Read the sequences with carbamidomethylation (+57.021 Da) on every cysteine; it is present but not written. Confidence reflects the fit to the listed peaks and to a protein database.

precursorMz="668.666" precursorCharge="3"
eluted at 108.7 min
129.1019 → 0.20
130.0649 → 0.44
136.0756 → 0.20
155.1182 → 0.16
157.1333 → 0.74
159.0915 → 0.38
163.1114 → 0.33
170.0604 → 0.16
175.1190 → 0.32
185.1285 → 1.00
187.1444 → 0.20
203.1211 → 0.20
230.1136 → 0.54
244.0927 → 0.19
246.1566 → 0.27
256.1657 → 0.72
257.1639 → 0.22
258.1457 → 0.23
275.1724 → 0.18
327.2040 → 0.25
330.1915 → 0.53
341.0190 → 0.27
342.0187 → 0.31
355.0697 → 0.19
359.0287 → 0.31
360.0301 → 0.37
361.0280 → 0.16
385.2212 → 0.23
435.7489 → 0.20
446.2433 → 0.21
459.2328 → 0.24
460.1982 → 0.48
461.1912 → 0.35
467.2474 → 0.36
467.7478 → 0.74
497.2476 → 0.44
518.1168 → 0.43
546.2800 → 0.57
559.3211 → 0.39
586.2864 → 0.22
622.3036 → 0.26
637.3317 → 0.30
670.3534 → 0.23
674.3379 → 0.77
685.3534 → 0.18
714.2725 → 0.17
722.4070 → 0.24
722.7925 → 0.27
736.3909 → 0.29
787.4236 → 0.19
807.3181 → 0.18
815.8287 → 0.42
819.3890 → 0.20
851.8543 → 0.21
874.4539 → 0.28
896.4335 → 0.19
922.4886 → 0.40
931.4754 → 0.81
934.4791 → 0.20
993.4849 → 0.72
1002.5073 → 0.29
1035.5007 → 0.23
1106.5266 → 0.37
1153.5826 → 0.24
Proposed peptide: TQIDQVESTAGSLQGQWR
Reliability: 0.99
Also possible: nothing close
Elemental formula: C84H134N26O31
Monoisotopic mass: 2002.9708 Da
Intensity explained: 22%
Bond coverage: 10 of 17
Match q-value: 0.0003
Protein match: ESAT-6-like protein EsxB (esxB, P9WNK5)
Location: 27-44
Taxon: Mycobacterium tuberculosis
Observed mass: 2002.976 Da
Residues the ladder does not order: T1-Q2, I3-Q5, E7-T9, G15-W17
Ion assignments: Imm-W 159.0915, y1 175.1190, b2 230.1136, internal GSL 258.1457, y4 546.2800, b5 586.2864, y5 674.3379, b6 685.3534, y6 787.4236, y7 874.4539, y8 931.4754, y9 1002.5073

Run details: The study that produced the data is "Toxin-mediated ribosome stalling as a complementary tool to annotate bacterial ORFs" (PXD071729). The sample is from Mycobacterium tuberculosis H37Rv. The protease used was trypsin. Data were collected on Orbitrap Eclipse.